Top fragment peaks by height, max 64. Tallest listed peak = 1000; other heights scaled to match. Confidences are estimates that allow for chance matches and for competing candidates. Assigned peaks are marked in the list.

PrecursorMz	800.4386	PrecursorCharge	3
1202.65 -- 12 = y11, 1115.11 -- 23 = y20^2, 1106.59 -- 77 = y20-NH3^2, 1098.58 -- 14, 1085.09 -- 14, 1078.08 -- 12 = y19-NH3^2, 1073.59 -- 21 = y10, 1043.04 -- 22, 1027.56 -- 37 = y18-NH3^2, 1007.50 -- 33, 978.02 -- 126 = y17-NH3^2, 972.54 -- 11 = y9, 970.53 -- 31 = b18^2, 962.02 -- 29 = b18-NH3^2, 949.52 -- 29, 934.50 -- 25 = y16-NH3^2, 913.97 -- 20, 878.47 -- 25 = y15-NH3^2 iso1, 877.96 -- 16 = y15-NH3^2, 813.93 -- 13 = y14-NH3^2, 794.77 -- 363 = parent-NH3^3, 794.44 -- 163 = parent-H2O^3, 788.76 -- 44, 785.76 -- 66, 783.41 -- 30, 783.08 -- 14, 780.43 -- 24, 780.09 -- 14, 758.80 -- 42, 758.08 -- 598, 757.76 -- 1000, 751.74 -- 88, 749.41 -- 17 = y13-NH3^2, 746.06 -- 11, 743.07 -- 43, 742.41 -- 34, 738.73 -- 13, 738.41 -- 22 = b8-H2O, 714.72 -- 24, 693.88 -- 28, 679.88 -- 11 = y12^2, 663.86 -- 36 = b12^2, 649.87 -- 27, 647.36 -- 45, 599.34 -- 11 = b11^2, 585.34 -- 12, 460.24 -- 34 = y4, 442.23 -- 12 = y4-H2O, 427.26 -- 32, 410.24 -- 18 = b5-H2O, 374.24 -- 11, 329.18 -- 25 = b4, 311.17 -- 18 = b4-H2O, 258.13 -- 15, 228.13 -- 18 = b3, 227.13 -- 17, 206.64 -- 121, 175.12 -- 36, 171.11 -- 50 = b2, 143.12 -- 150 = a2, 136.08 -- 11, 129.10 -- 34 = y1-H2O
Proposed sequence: GLGTVSLQERRETSVAVRPSEK
Match confidence: 90%
Modifications: none
Monoisotopic mass: 2398.2928 Da
Bond coverage: 8 of 21
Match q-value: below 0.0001
Organism: Pyrococcus furiosus
Neutral mass: 2398.294 Da
Stretches of unproven order: G1-L2, V5-R10, S14-R18, P19-K22

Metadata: The sample comes from Pyrococcus furiosus. Experimental condition: material: His-tag affinity eluate from cell lysate; genotype: His-tagged rpoD (RNA polymerase subunit D); treatment: pulldown bait: His-tagged RNA polymerase; time: 12 hours growth; medium: half-strength SME with yeast extract, peptone, pyruvate; setting: 95 °C, anaerobic. Digested with trypsin. Spectra were acquired on Q Exactive HF.